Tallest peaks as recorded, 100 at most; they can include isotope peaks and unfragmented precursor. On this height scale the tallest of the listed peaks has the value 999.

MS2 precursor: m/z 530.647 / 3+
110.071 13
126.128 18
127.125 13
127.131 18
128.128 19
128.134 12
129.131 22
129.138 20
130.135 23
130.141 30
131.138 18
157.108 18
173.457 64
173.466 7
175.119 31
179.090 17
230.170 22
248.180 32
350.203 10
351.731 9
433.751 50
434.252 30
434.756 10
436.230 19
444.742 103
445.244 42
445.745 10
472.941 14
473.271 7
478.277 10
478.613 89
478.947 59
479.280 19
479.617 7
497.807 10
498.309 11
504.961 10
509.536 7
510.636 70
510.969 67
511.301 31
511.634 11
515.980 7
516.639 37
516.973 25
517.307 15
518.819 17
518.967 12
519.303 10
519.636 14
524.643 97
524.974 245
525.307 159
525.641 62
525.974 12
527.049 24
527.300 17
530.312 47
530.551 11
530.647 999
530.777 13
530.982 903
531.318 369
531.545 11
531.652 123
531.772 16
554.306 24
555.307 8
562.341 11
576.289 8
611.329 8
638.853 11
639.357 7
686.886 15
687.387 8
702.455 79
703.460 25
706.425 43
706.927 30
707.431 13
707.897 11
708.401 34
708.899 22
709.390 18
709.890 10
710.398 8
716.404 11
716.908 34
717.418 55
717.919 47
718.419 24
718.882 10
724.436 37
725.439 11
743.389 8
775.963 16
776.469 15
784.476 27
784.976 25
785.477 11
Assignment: [TMT6plex]-K[TMT6plex]DVGRPQPGR + a sodium ion in place of a proton (+21.982 Da) (site open) (90%)
Protein match: Transgelin-2 (TAGLN2, P37802)
Protein's organism: Homo sapiens
Annotated peaks: 175.119 is y1, 554.306 is y5, 433.751 is y8++, 724.436 is b2, 518.819 is b5++, 157.108 is y1-H2O, 706.425 is b2-H2O, 524.643 is precursor-H2O+++, 524.974 is precursor-NH3+++, 530.647 is precursor+++, 230.170 is whole tag, 126.128 is tag reporter, 127.125 is tag reporter, 127.131 is tag reporter, 128.128 is tag reporter, 128.134 is tag reporter, 129.131 is tag reporter, 129.138 is tag reporter, 130.135 is tag reporter, 130.141 is tag reporter, 131.138 is tag reporter, 434.252 is y8++ isotope, 434.756 is y8++ 2nd isotope, 525.307 is precursor-NH3+++ isotope, 525.641 is precursor-NH3+++ 2nd isotope, 525.974 is precursor-NH3+++ 3rd isotope, 530.982 is precursor+++ isotope, 531.318 is precursor+++ 2nd isotope, 531.652 is precursor+++ 3rd isotope, 555.307 is y5 isotope, 707.431 is b2-H2O isotope, 725.439 is b2 isotope

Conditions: The material is from Homo sapiens. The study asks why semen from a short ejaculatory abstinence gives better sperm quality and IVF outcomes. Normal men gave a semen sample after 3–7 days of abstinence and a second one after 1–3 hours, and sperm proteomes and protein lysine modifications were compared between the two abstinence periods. Protein digestion was performed with trypsin. Fragmentation: HCD; instrument: Orbitrap Fusion.